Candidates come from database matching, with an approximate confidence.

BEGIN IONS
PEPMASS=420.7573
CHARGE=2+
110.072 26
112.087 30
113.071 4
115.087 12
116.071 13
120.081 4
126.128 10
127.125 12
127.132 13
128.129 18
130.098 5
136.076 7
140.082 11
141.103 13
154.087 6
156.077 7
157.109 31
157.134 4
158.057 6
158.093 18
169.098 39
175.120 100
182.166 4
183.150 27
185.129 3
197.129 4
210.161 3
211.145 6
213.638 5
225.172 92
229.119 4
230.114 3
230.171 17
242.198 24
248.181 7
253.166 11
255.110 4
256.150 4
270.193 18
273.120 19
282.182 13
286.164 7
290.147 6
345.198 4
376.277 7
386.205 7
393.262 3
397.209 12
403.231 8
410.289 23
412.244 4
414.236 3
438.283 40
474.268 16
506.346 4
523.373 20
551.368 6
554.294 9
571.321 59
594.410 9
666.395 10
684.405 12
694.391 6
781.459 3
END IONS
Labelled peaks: [(112.087, "immonium R-NH3"), (141.103, "internal-PA-CO"), (157.109, "y1-H2O"), (157.134, "internal-AI-CO"), (158.093, "y1-NH3"), (169.098, "internal-PA"), (175.120, "y1"), (183.150, "internal-IP-CO"), (185.129, "internal-AI"), (211.145, "internal-IP"), (229.119, "internal-IN[+0.9840]"), (242.198, "a2"), (253.166, "b2-NH3"), (270.193, "b2"), (273.120, "y2-NH3"), (282.182, "internal-IPA"), (286.164, "y5^2"), (290.147, "y2"), (386.205, "y3-NH3"), (397.209, "internal-PAIN[+0.9840]"), (403.231, "y3"), (410.289, "a4"), (412.244, "precursor-NH3^2"), (438.283, "b4"), (474.268, "y4"), (523.373, "a5"), (551.368, "b5"), (554.294, "y5-NH3"), (571.321, "y5"), (666.395, "b6"), (684.405, "y6")]
Peptide call: RIPAIN[+0.9840]R (confidence 0.99)
Modifications: deamidation on N6; Elemental formula: C36H65N13O10; Calculated monoisotopic mass: 839.4977 Da; Bonds covered: 6 of 6; Source protein: Laminin subunit gamma-1 (Lamc1, P02468); Residues: 1388-1394; Precursor neutral mass: 839.500 Da; Order not shown by the fragments: none

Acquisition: Material from Mus musculus was analysed. Experimental condition: strain: C57BL/6J; material: pancreatic islets.